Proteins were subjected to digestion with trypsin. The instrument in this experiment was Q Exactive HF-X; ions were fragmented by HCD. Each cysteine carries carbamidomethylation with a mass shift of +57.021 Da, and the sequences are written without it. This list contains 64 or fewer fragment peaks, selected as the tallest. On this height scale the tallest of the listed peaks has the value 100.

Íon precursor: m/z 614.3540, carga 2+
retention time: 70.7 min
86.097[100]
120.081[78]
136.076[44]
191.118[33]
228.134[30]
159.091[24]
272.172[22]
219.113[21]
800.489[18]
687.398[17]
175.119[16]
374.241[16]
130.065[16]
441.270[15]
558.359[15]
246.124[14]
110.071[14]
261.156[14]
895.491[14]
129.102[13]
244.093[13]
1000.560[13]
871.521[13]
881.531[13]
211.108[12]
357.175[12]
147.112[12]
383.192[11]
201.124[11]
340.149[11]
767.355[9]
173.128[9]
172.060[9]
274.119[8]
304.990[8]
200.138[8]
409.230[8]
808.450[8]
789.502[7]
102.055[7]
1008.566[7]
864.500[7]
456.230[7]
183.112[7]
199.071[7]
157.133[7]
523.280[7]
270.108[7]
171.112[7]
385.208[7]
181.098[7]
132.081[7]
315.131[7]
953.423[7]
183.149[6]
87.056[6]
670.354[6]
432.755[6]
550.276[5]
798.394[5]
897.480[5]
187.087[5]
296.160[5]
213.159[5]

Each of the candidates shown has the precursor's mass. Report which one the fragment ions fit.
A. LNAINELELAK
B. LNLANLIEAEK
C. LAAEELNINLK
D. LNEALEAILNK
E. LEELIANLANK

D; LNEALEAILNK. Matched b and y ion counts: 4 for A, 3 for B, 3 for C, 10 for D and 2 for E.

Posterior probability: 99%
Fragment matches: 147.112 y1 +K | 261.156 y2 +N | 374.241 y3 +L | 558.359 y5 +AI | 687.398 y6 +E | 800.489 y7 +L | 871.521 y8 +A | 1000.560 y9 +E | 228.134 b2 +LN | 357.175 b3 +E | 129.102 y1-18 | 211.108 b2-17 | 340.149 b3-17 | 523.280 b5-18 | 200.138 a2 | 315.131 int NEA | 385.208 int ALEA | 86.097 Imm-L/I | 87.056 Imm-N | 102.055 Imm-E